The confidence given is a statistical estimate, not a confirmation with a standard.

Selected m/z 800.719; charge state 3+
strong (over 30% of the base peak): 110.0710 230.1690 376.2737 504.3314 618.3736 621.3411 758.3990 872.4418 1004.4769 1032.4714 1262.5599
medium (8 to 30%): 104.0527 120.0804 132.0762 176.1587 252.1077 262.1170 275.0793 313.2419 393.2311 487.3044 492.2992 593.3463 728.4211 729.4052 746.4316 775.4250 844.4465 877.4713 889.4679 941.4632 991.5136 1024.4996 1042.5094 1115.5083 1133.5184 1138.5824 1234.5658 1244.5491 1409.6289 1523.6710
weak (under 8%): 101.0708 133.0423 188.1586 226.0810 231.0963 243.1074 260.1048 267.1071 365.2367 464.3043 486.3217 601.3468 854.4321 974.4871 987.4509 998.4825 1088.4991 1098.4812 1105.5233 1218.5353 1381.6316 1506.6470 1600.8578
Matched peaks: 101.0708 is imm. Q, 104.0527 is imm. M, 110.0710 is imm. H, 120.0804 is imm. F, 133.0423 is imm. C(cam), 230.1690 is cleaved tag, 231.0963 is internal-TE, 243.1074 is internal-QN, 252.1077 is internal-HN, 260.1048 is internal-MQ, 262.1170 is internal-FN, 267.1071 is internal-EH, 275.0793 is internal-NC(cam), 365.2367 is a1, 376.2737 is y1, 393.2311 is b1, 464.3043 is a2, 486.3217 is y2-H2O, 487.3044 is y2-NH3, 492.2992 is b2, 504.3314 is y2, 593.3463 is a3, 601.3468 is y3-NH3, 618.3736 is y3, 621.3411 is b3, 728.4211 is y4-H2O, 729.4052 is y4-NH3, 746.4316 is y4, 758.3990 is b4, 844.4465 is a5, 854.4321 is b5-H2O, 872.4418 is b5, 877.4713 is y5, 974.4871 is y6-NH3, 991.5136 is y6, 1004.4769 is a6, 1032.4714 is b6, 1105.5233 is a7, 1115.5083 is b7-H2O, 1133.5184 is b7, 1138.5824 is y7, 1234.5658 is a8, 1244.5491 is b8-H2O, 1262.5599 is b8, 1381.6316 is a9, 1409.6289 is b9, 1506.6470 is b10-NH3, 1523.6710 is b10
Proposed peptides:
  (tmt)-YVEHNC(cam)TEFNMQNQK(tmt) 99%
Monoisotopic mass: 2399.1404 Da; Share of listed intensity explained: 88%; Bond coverage: 14 of 14; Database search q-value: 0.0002; Protein match: Propionyl-CoA carboxylase beta chain, mitochondrial (NEMVEDRAFT_v1g188859, A7SED5); Residues: 95-109; Protein's organism: Nematostella vectensis; Residues the ladder does not order: none

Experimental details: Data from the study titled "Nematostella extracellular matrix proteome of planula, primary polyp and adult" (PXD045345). Organism of origin: Nematostella vectensis. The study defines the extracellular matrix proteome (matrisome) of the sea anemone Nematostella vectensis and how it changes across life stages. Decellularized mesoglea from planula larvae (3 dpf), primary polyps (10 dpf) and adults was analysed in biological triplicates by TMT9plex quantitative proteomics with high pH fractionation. Experimental condition: material: decellularized mesoglea (extracellular matrix). The digest was prepared with trypsin. Instrument | Q Exactive.